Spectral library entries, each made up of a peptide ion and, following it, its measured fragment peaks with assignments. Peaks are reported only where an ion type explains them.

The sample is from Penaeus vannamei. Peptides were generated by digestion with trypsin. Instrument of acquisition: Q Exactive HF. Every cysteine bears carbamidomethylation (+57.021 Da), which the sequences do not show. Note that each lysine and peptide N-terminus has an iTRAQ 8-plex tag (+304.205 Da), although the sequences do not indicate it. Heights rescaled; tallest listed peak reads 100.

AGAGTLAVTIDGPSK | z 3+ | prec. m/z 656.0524
451.315 [100%] = y1,
846.498 [56%] = b7,
692.424 [49%] = y4,
662.375 [37%] = b5,
635.403 [35%] = y3,
807.450 [35%] = y5,
775.462 [33%] = b6,
318.204 [21%] = y3^2+,
644.364 [19%] = b5-H2O,
538.352 [19%] = y2,
1028.615 [19%] = b9-H2O,
376.243 [17%] = b1
Estimated probability: 99%

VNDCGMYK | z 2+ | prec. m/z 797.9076
404.274 [100%] = b1,
633.345 [63%] = b3,
451.312 [52%] = y1,
981.437 [34%] = b6,
962.466 [32%] = y5,
1191.541 [27%] = y7,
850.396 [26%] = b5,
1144.495 [24%] = b7,
518.315 [24%] = b2,
614.378 [22%] = y2,
376.279 [21%] = a1,
136.076 [16%] = immonium Y,
953.444 [15%] = a6,
789.392 [14%] = prec-NH3^2+,
802.433 [11%] = y4,
1116.500 [10%] = a7,
1077.500 [8%] = y6,
793.370 [8%] = b4,
745.409 [6%] = y3,
1127.477 [5%] = b7-NH3,
788.886 [5%] = prec-H2O^2+,
765.383 [4%] = a4
Estimated probability: 99%

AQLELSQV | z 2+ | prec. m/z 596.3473
746.433 [100%] = b4,
504.306 [68%] = b2,
617.391 [44%] = b3,
376.246 [39%] = b1,
305.209 [35%] = intact tag,
229.118 [34%] = y2-NH3,
228.134 [32%] = y2-H2O,
102.055 [24%] = immonium E,
859.514 [18%] = b5,
101.071 [18%] = immonium Q,
316.149 [17%] = y3-NH3,
928.545 [12%] = b6-H2O,
246.144 [11%] = y2,
718.439 [10%] = a4
Estimated probability: 99%